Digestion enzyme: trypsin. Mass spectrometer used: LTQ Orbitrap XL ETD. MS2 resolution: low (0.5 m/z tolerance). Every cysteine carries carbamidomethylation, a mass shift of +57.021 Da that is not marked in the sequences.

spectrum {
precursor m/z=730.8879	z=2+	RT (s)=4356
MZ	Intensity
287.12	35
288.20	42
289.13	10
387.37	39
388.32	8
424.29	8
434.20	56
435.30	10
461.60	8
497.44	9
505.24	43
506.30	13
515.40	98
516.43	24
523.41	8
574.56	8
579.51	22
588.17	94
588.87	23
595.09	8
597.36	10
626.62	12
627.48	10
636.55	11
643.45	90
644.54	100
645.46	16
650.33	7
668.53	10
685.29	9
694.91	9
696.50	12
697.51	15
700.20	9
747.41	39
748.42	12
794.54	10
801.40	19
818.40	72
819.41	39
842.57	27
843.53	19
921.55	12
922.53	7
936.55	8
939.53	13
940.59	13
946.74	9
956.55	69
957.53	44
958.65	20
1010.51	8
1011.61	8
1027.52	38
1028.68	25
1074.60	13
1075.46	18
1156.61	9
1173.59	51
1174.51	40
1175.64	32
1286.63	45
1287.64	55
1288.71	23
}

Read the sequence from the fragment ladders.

For the precursor at m/z 730.8879 in charge state 2+, the neutral mass is 1459.761 Da.

y ladder from the C-terminus, baseline water + proton = 19.018:
y2 288.20: +269.18 = a gap that may be L/I + R (this step gives no order)
y3 387.37: +99.17 = V
y4 515.40: +128.03 = K/Q
y5 643.45: +128.05 = K/Q
y7 842.57: +199.12 = a gap that may be A + K/Q (this step gives no order)
y8 956.55: +113.98 = N
y9 1027.52: +70.97 = A
y11 1287.64: +260.12 = a gap that may be E + M, or F + L/I, or L/I + M(+15.99), or P + Y (this step gives no order)
Mass difference, last y ion to MH+: 173.13 = residues left unassigned

b series, read from the N-terminus, beginning at a proton (1.007):
b ion 287.12: +286.11 = residues left unassigned
b ion 434.20: +147.08 = F
b ion 505.24: +71.04 = A
b ion 747.41: +242.17 = a gap that may be E + L/I, or K/Q + N (this step gives no order)
b ion 818.40: +70.99 = A
b ion 1074.60: +256.20 = perhaps K/Q + K/Q
b ion 1173.59: +98.99 = V
b ion 1286.63: +113.04 = L/I
Final b -> MH+ less water: 156.13 = R

b 287.12 plus y 1287.64 differs from the neutral mass plus two protons by 112.98 = L/I
b 747.41 plus y 842.57 differs from the neutral mass plus two protons by 128.20 = K/Q

Putting the steps together: <173.13>LFAN(K/Q)A(K/Q)(K/Q)VLR. This is not a full sequence. Any L could be I.

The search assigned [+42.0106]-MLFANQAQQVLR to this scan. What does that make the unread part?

[+42.0106]-M accounts for the 173.13 gap (calc. 173.051).
Calculated mass 1459.761 Da; observed 1459.761 Da.

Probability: 0.99
Annotated peaks: 287.12 -> b2; 288.20 -> y2; 387.37 -> y3; 388.32 -> y3 M+1; 434.20 -> b3; 435.30 -> b3 M+1; 505.24 -> b4; 506.30 -> b4 M+1; 515.40 -> y4; 516.43 -> y4 M+1; 588.17 -> y10++; 643.45 -> y5; 644.54 -> y11++; 747.41 -> b6; 748.42 -> b6 M+1; 801.40 -> b7-NH3; 818.40 -> b7; 819.41 -> b7 M+1; 842.57 -> y7; 843.53 -> y7 M+1; 939.53 -> y8-NH3; 956.55 -> y8; 957.53 -> y8 M+1; 1010.51 -> y9-NH3; 1027.52 -> y9; 1028.68 -> y9 M+1; 1074.60 -> b9; 1156.61 -> b10-NH3 or y10-H2O; 1173.59 -> b10; 1286.63 -> b11; 1287.64 -> y11; 1288.71 -> y11 M+1